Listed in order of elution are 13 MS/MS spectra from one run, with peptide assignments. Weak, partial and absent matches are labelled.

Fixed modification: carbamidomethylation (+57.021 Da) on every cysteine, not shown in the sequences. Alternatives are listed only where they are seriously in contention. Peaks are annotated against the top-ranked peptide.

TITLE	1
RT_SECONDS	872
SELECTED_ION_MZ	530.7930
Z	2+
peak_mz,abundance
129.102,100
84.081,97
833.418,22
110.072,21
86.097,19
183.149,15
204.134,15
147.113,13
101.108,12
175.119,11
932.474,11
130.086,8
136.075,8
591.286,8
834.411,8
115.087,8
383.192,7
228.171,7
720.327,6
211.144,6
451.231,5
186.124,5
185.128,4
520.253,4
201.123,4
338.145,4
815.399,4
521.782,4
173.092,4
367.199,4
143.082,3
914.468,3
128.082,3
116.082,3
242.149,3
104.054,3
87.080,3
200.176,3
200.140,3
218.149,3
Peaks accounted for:
- 147.113: y1 +K
- 204.134: y2 +G
- 367.199: y3 +Y
- 520.253: y4 +H[+15.9949]
- 591.286: y5 +A
- 720.327: y6 +E
- 833.418: y7 +I
- 932.474: y8 +V
- 228.171: b2 +KV
- 914.468: b8
- 129.102: y1-H2O
- 130.086: y1-NH3
- 186.124: y2-H2O
- 815.399: y7-H2O
- 211.144: b2-NH3
- 101.108: a1
- 200.176: a2
- 521.782: precursor-H2O++
- 84.081: imm K-NH3
- 86.097: imm L/I
- 110.072: imm H
- 136.075: imm Y
Peptide call: KVIEAH[+15.9949]YGK [70%]
Measured neutral mass: 1059.571 Da

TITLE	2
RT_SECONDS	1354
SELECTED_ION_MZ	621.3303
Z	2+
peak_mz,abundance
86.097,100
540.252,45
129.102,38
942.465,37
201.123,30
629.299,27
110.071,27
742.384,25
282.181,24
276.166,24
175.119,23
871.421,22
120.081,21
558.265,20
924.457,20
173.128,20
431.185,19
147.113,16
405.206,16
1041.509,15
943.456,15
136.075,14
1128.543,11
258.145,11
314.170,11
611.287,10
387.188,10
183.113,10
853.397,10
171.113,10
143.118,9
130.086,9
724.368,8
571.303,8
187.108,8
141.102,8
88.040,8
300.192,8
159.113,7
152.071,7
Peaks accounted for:
- 175.119: y1 +R
- 276.166: y2 +T
- 405.206: y3 +E
- 558.265: y4 +H[+15.9949]
- 629.299: y5 +A
- 742.384: y6 +L
- 871.421: y7 +E
- 942.465: y8 +A
- 1128.543: y10 +SV
- 201.123: b2 +IS
- 300.192: b3 +V
- 540.252: y4-H2O
- 611.287: y5-H2O
- 724.368: y6-H2O
- 924.457: y8-H2O
- 183.113: b2-H2O
- 282.181: b3-H2O
- 173.128: a2
- 143.118: internal VA-CO
- 159.113: internal SV-CO
- 171.113: internal VA
- 187.108: internal SV
- 258.145: internal SVA
- 314.170: internal AEL
- 387.188: internal SVAE
- 86.097: imm L/I
- 110.071: imm H
Peptide call: ISVAELAH[+15.9949]ETR [90%]
Calculated mass: 1240.6412 Da | Protein's organism: Pseudoramibacter alactolyticus | Measured neutral mass: 1240.646 Da

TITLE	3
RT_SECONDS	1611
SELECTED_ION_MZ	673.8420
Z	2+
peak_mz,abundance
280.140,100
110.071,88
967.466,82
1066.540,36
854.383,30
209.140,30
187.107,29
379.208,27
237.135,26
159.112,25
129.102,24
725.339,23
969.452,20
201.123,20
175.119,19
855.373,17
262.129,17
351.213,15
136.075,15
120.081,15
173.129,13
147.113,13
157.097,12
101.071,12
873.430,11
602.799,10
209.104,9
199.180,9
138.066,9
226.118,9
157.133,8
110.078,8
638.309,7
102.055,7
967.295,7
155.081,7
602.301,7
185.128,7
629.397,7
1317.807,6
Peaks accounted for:
- 175.119: y1 +R
- 638.309: y5
- 725.339: y6 +S
- 854.383: y7 +E
- 967.466: y8 +L
- 1066.540: y9 +V
- 602.301: y10++ +H
- 280.140: b3 +AAH
- 379.208: b4 +V
- 262.129: b3-H2O
- 351.213: a4
- 209.104: internal AH
- 209.140: internal HV-CO
- 237.135: internal HV
- 102.055: imm E
- 110.071: imm H
- 120.081: imm F
- 602.799: y10++ 13C
Peptide call: AAHVLESAMNFR isolated at M+1 [99%]
Calculated mass: 1344.6609 Da | Protein's organism: Pseudoramibacter alactolyticus | Measured neutral mass: 1345.669 Da (M+1 peak)

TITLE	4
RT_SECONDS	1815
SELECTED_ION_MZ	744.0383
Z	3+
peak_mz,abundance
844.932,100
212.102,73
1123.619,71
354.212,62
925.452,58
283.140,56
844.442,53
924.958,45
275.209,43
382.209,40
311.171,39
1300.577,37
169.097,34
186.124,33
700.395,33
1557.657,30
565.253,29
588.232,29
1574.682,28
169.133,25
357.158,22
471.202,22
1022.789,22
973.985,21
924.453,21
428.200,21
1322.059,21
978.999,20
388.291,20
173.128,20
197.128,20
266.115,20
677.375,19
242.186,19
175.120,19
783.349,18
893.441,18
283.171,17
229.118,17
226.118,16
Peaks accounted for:
- 275.209: y2 +KK
- 388.291: y3 +I
- 1123.619: y9
- 844.442: y14++
- 924.453: y15++ +C
- 973.985: y16++ +V
- 169.097: b2 +AP
- 283.140: b3 +N
- 382.209: b4 +V
- 783.349: b14++
- 266.115: b3-NH3
- 354.212: a4
- 311.171: internal PNV
- 357.158: internal VCP
- 428.200: internal PVCA
- 471.202: internal PNVC
- 565.253: internal PVCAH
- 924.958: y15++ 13C
- 925.452: y15++ 13C2
Peptide call: APNVCPVCAHPQAYFEIKK isolated at M+1 [90%]
Calculated mass: 2228.0871 Da | Protein's organism: Pseudoramibacter alactolyticus | Measured neutral mass: 2229.093 Da (M+1 peak)

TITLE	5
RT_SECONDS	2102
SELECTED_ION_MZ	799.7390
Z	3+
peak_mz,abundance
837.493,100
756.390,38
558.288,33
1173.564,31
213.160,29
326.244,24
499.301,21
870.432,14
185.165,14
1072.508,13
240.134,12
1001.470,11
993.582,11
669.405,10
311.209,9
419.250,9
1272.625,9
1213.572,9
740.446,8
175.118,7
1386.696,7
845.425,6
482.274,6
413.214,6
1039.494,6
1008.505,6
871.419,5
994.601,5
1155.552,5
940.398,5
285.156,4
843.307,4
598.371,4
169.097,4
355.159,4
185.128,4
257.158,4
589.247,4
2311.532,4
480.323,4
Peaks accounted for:
- 175.118: y1 +R
- 499.301: y5
- 598.371: y6 +V
- 669.405: y7 +A
- 740.446: y8 +A
- 837.493: y9 +P
- 419.250: y9++
- 993.582: y11 +GV
- 285.156: b4
- 413.214: b5 +Q
- 482.274: y5-NH3
- 1039.494: b12-H2O
- 240.134: internal PAA
Peptide call: GAGVQGTQN[+0.9840]GSVSCVGVPAAVPGGIR isolated at M+1 [85%]
Calculated mass: 2395.1914 Da | Protein's organism: Pseudoramibacter alactolyticus | Measured neutral mass: 2396.195 Da (M+1 peak)

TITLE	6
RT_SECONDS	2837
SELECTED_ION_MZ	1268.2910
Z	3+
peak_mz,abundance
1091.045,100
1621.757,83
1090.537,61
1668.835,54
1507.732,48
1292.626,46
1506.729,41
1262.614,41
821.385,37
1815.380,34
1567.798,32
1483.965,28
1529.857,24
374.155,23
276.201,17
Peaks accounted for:
- 821.385: y7
- 1292.626: y11
- 1567.798: y13 +FK
- 1668.835: y14 +T
- 1090.537: y19++
- 1506.729: b13
- 1621.757: b14 +N[+0.9840]
- 1091.045: y19++ 13C
- 1507.732: b13 13C
Peptide call: DRELGGILNQCIHN[+0.9840]GFGLHTFKEQLTGPEYAER isolated at M+2 [50%] or DRELGGILN[+0.9840]QCIHNGFGLHTFKEQLTGPEYAER isolated at M+2 [5%]
Measured neutral mass: 3801.851 Da (M+2 peak)

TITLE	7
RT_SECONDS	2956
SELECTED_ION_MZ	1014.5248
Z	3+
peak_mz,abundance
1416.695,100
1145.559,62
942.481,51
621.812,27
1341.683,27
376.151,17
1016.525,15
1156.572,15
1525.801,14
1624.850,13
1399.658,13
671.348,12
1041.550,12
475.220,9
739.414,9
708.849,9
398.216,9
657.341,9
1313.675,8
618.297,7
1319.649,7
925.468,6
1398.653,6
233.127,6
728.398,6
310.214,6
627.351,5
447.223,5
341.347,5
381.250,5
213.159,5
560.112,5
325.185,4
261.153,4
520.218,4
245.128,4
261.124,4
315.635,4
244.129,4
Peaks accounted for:
- 261.153: y2 +NK
- 398.216: y3 +H
- 618.297: y5 +GY
- 942.481: y8 +PVQ
- 1041.550: y9 +V
- 1156.572: y10 +D
- 1319.649: y11 +Y
- 1416.695: y12 +P
- 708.849: y12++
- 213.159: b2 +LV
- 739.414: b6
- 1016.525: b8 +NY
- 1145.559: b9 +E
- 621.812: b10++ +P
- 1341.683: b11 +V
- 671.348: b11++
- 1525.801: b13 +LA
- 1624.850: b14 +V
- 244.129: y2-NH3
- 925.468: y8-NH3
- 1399.658: y12-NH3
- 1313.675: b23-NH3++
- 233.127: internal PY-CO
- 261.124: internal PY
- 310.214: internal PVL
- 325.185: internal PVQ
- 376.151: internal PYD
- 381.250: internal PVLA
- 475.220: internal VPYD
Peptide call: LVFIHENYEPVLAVPYDVPVQGYHNK isolated at M+1 [99%]
Calculated mass: 3039.5494 Da | Protein's organism: Pseudoramibacter alactolyticus | Measured neutral mass: 3040.553 Da (M+1 peak)

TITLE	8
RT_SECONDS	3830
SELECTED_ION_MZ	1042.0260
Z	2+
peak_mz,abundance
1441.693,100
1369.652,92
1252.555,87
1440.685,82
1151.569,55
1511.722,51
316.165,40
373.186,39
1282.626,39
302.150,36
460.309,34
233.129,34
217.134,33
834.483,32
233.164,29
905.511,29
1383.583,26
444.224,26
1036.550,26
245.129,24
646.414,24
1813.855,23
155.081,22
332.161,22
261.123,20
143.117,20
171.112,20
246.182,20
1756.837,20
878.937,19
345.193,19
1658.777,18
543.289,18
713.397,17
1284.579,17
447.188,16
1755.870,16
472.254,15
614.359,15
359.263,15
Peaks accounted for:
- 246.182: y2 +VK
- 359.263: y3 +L
- 460.309: y4 +T
- 646.414: y6 +SV
- 834.483: y8 +GM
- 905.511: y9 +A
- 1036.550: y10 +M
- 1151.569: y11 +D
- 1282.626: y12 +M
- 1369.652: y13 +S
- 1440.685: y14 +A
- 1511.722: y15 +A
- 1658.777: y16 +F
- 1755.870: y17 +P
- 171.112: b2 +GL
- 713.397: b8
- 143.117: a2
- 155.081: internal GP
- 217.134: internal PF-CO
- 245.129: internal PF
- 302.150: internal GPF
- 316.165: internal PFA
- 373.186: internal GPFA
- 1441.693: y14 13C
Peptide call: GLVGPFAASMDMAGMSVTLVK isolated at M+1 [99%]
Calculated mass: 2081.0359 Da | Protein's organism: Pseudoramibacter alactolyticus | Measured neutral mass: 2082.037 Da (M+1 peak)

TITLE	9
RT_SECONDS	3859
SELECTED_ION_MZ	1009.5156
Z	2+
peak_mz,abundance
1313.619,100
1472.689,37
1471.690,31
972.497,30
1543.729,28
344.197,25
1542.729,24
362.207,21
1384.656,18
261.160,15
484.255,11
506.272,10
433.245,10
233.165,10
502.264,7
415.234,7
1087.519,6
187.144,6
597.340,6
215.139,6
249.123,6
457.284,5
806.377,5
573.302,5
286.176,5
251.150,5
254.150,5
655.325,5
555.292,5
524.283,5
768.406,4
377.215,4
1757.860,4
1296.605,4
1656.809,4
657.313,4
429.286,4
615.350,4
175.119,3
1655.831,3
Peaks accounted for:
- 175.119: y1 +R
- 377.215: y3 +TT
- 524.283: y4 +F
- 655.325: y5 +M
- 768.406: y6 +L
- 972.497: y8 +GF
- 1087.519: y9 +D
- 1313.619: y11 +PE
- 657.313: y11++
- 1384.656: y12 +A
- 1471.690: y13 +S
- 1542.729: y14 +A
- 261.160: b2 +IF
- 362.207: b3 +T
- 506.272: y4-H2O
- 344.197: b3-H2O
- 457.284: b4-H2O
- 615.350: b6-H2O
- 233.165: a2
- 187.144: internal TI-CO
- 215.139: internal TI
- 249.123: internal FT
- 286.176: internal TIA
- 433.245: internal FTIA
- 1472.689: y13 13C
- 1543.729: y14 13C
Peptide call: IFTIASAPEDGFLMFTTR isolated at M+1 [99%]
Calculated mass: 2016.0026 Da | Protein's organism: Pseudoramibacter alactolyticus | Measured neutral mass: 2017.017 Da (M+1 peak)

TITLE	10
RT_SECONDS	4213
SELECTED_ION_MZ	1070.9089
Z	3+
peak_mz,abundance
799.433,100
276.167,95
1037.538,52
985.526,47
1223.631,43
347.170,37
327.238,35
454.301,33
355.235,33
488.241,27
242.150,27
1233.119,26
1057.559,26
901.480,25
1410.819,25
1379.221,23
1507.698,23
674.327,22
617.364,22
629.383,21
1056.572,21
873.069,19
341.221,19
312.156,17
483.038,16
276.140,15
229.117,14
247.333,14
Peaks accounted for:
- 276.167: y2 +TR
- 488.241: y4 +PD
- 799.433: y7 +PLT
- 1037.538: y9 +HT
- 1223.631: y11 +SV
- 242.150: b3 +ALG
- 355.235: b4 +L
- 454.301: b5 +V
- 617.364: b6 +Y
- 327.238: a4
- 229.117: internal DI
Peptide call: ALGLVYKPLMAVMAEADIVSVHTPLTPDTR isolated at M+2 [90%]
Calculated mass: 3207.7036 Da | Protein's organism: Pseudoramibacter alactolyticus | Measured neutral mass: 3209.705 Da (M+2 peak)

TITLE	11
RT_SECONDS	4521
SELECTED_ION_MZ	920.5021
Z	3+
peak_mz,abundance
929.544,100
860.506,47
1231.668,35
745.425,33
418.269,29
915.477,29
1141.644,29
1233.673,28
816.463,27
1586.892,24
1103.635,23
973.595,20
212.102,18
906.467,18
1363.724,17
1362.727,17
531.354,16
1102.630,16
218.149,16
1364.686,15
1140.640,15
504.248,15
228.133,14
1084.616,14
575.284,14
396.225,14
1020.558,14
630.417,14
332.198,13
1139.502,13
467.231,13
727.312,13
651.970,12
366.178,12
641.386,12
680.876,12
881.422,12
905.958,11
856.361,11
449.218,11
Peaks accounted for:
- 218.149: y2 +AK
- 418.269: y4 +SL
- 531.354: y5 +I
- 630.417: y6 +V
- 860.506: y8 +TE
- 973.595: y9 +I
- 1102.630: y10 +E
- 1231.668: y11 +E
- 1362.727: y12 +M
- 745.425: b7
- 816.463: b8 +A
- 929.544: b9 +L
- 1140.640: b12 +PGG
- 1084.616: y10-H2O
- 905.958: y18-H2O++
- 906.467: y18-NH3++
- 396.225: b4-H2O
- 212.102: internal PGG
- 332.198: internal AFI
- 366.178: internal PGGPG
- 1103.635: y10 13C
- 1141.644: b12 13C
- 1363.724: y12 13C
Peptide call: KLGDAFIALPGGPGTMEEITEVISLAK isolated at M+2 [99%]
Calculated mass: 2756.4670 Da | Protein's organism: Pseudoramibacter alactolyticus | Measured neutral mass: 2758.484 Da (M+2 peak)

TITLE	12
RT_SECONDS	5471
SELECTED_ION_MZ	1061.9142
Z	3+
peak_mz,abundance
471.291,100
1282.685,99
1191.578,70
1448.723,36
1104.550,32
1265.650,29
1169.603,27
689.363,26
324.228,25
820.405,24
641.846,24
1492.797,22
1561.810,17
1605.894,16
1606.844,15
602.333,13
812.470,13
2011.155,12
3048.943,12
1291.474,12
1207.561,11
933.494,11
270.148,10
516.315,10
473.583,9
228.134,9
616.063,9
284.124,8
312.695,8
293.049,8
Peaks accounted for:
- 471.291: y4
- 602.333: y5 +M
- 689.363: y6 +S
- 820.405: y7 +M
- 933.494: y8 +I
- 1104.550: y10 +GN
- 1191.578: y11 +S
- 1448.723: y14 +GSI
- 1561.810: y15 +I
- 812.470: b8
- 1169.603: b11 +ENN
- 1282.685: b12 +L
- 1265.650: b12-NH3
- 228.134: internal NI
Peptide call: IGFPVANIENNLP[+15.9949]LLIGSISGNIMSMPNLK isolated at M+1 [90%]
Calculated mass: 3181.6879 Da | Protein's organism: Pseudoramibacter alactolyticus | Measured neutral mass: 3182.721 Da (M+1 peak)

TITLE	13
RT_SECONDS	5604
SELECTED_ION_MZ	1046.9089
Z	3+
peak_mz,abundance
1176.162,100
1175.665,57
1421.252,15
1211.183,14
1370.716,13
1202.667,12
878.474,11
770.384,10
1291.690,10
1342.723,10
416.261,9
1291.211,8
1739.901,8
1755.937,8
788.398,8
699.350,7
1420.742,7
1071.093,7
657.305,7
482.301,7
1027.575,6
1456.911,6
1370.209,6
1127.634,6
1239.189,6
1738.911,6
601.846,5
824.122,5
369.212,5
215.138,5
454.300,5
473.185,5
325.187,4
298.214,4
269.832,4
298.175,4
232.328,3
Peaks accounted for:
- 416.261: y4
- 1202.667: y11
- 601.846: y11++
- 1755.937: y16
- 878.474: y16++
- 1175.665: y22++
- 1211.183: y23++ +A
- 1291.211: y24++ +C
- 1370.209: y26++ +GT
- 1420.742: y27++ +T
- 298.214: b3 +ALL
- 788.398: b8
- 1738.911: y16-NH3
- 699.350: b7-H2O
- 770.384: b8-H2O
- 215.138: internal LT
- 298.175: internal PLS
- 369.212: internal APLS
- 482.301: internal PLSAL
- 1176.162: y22++ 13C
- 1370.716: y26++ 13C
- 1421.252: y27++ 13C
- 1739.901: y16-NH3 13C
Peptide call: ALLTGTCAPLSALIPEVIDALAPYRDLAGR isolated at M+1 [90%]
Calculated mass: 3136.6955 Da | Protein's organism: Pseudoramibacter alactolyticus | Measured neutral mass: 3137.705 Da (M+1 peak)

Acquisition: Organisms in this study: Anaerostipes caccae and Pseudoramibacter alactolyticus. Recorded for this sample: material: cells; time: mid-exponential phase. Proteins were digested with trypsin. Instrument: Q Exactive, HCD.